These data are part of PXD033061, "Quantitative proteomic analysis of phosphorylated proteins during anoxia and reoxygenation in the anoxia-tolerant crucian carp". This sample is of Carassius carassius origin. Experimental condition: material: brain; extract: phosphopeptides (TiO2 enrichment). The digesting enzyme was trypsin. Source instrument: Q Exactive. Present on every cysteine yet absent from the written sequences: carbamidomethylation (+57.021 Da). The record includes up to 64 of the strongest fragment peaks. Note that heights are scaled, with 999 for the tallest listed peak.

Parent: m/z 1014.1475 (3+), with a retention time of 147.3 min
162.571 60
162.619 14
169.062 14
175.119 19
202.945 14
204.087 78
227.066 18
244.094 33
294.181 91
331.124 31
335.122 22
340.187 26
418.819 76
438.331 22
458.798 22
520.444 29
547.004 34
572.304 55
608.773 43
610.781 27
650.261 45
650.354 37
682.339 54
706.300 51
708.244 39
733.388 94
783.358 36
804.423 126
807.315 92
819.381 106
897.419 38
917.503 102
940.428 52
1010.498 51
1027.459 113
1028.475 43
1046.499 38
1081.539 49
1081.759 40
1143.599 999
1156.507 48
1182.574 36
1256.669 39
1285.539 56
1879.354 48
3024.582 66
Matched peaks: 175.119 is y1, 733.388 is y6, 804.423 is y7, 917.503 is y8, 1143.599 is y10, 572.304 is y10^2, 1256.669 is y11, 706.300 is b6, 819.381 is b7, 940.428 is b18-H2O^2, 244.094 is int QD, 331.124 is int SQD, 340.187 is int IPE
Putative IDs:
1) ARS[+79.9663]PDVISSASTAMSQDIPEIASETLQR (90%)
PTMs: phosphorylation on S3
Explained intensity: 54%